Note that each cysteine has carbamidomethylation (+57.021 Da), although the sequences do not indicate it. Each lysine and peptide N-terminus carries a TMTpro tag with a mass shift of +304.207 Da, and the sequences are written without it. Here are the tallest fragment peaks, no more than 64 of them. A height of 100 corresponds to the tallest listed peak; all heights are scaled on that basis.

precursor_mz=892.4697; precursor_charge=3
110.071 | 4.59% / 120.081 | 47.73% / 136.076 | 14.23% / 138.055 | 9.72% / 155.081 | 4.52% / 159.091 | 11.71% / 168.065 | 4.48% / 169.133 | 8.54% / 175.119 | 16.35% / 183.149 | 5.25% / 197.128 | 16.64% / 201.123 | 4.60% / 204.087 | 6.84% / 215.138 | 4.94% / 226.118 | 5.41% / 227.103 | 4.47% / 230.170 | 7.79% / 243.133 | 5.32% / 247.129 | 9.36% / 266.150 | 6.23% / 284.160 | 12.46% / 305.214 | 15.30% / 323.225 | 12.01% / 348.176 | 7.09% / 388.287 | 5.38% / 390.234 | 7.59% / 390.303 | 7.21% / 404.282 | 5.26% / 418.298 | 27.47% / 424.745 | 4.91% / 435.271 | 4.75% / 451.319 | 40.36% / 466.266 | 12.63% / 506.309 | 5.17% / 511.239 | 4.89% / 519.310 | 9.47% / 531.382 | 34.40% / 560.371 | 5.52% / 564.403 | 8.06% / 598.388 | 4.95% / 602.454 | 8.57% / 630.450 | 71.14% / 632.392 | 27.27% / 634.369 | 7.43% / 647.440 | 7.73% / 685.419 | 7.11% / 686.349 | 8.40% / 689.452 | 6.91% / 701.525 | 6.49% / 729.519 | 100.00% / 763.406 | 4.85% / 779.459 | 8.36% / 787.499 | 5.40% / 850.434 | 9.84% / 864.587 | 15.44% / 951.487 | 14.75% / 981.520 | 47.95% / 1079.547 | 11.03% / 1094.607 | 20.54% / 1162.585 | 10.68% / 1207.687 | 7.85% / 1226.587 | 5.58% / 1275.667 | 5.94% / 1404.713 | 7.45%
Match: DVLFSDLIELM[+15.9949]QTSEQAFLR
Confidence in the match: 0.98
Also possible: none
Theoretical neutral mass: 2674.3849 Da; Mass error: +0.9 ppm; Matched intensity: 34%; Backbone bonds with an ion: 15 of 19; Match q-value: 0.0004; Protein match: Unconventional myosin-If (MYO1F, O00160); Protein positions: 522-541; Species: Homo sapiens; Observed mass: 2674.387 Da
Peak annotations: 981.520: b6, 120.081: immonium F, 632.392: b3, 1094.607: b7, 175.119: y1, 305.214: intact tag, 951.487: y8, 1079.547: y9, 1162.585: y10-CH4SO, 850.434: y7, 519.310: b2, 779.459: b4, 1207.687: b8, 1404.713: y12-CH4SO, 634.369: y5, 1275.667: y11-CH4SO, 1226.587: y10, 506.309: y4, 763.406: y6, 435.271: y3

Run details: The material is from Homo sapiens. Enzyme: trypsin. Note that the data were acquired on Orbitrap Exploris 480 with HCD fragmentation.